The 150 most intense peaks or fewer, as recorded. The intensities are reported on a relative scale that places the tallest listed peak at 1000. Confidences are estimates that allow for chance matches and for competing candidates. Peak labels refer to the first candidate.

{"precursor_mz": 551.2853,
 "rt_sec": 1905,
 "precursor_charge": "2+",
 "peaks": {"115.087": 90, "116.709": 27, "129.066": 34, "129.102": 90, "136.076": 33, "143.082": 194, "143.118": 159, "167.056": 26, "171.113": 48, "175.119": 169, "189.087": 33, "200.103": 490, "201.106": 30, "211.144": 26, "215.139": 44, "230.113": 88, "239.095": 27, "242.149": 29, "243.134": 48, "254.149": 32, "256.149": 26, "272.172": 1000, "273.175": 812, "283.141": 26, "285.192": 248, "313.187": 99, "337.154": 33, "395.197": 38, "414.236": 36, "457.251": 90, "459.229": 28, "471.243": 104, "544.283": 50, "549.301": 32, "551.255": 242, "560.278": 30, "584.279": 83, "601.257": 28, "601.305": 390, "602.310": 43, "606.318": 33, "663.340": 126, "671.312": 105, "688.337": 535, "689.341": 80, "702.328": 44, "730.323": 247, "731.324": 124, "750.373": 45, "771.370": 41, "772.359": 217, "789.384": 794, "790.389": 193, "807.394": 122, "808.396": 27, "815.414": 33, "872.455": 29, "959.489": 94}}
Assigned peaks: 230.11 [y2] | 457.25 [y4] | 544.28 [y5] | 601.31 [y6] | 688.34 [y7] | 789.38 [y8] | 395.20 [y8++] | 959.49 [y10] | 143.08 [b2] | 200.10 [b3] | 313.19 [b4] | 414.24 [b5] | 872.46 [b10] | 584.28 [y6-NH3] | 671.31 [y7-NH3] | 771.37 [y8-H2O] | 772.36 [y8-NH3] | 471.24 [y10-H2O++] | 115.09 [a2] | 285.19 [a4] | 129.07 [int AG] | 143.12 [int GL-CO] | 171.11 [int GL] | 189.09 [int TS] | 215.14 [int LT] | 242.15 [int AGL] | 201.11 [b3 isotope] | 602.31 [y6 isotope] | 689.34 [y7 isotope] | 790.39 [y8 isotope]
Interpretation: AAGLTSGSARPN
Match probability: 99%
Chemical formula: C44H76N16O17
Error: -1.3 ppm
Intensity explained: 56%
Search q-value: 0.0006
Order not shown by the fragments: A9-R10, P11-N12

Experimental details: Proteolytic enzyme: trypsin. Data acquired on Q Exactive HF.